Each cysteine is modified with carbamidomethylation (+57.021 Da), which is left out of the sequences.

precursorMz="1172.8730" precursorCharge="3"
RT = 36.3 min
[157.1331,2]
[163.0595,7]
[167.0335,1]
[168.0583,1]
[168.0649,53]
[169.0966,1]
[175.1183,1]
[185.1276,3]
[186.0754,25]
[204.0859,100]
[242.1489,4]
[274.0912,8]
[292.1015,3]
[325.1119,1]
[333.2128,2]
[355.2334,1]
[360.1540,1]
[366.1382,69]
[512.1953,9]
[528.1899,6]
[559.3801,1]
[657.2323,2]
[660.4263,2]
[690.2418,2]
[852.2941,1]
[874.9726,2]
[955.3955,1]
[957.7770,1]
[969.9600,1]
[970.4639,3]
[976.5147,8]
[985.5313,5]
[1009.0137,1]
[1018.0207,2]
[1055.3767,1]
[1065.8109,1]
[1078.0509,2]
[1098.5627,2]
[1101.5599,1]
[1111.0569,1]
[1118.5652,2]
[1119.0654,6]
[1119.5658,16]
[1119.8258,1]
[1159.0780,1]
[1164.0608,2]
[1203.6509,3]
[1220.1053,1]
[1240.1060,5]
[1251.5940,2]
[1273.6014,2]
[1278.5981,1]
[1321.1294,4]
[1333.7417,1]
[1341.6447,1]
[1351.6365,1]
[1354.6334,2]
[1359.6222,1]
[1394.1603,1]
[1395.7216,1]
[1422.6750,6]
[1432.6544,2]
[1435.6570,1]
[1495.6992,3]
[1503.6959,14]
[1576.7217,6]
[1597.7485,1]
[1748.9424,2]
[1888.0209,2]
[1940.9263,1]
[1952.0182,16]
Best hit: unidentified

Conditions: Proteins were subjected to digestion with trypsin. The fragments were produced by HCD.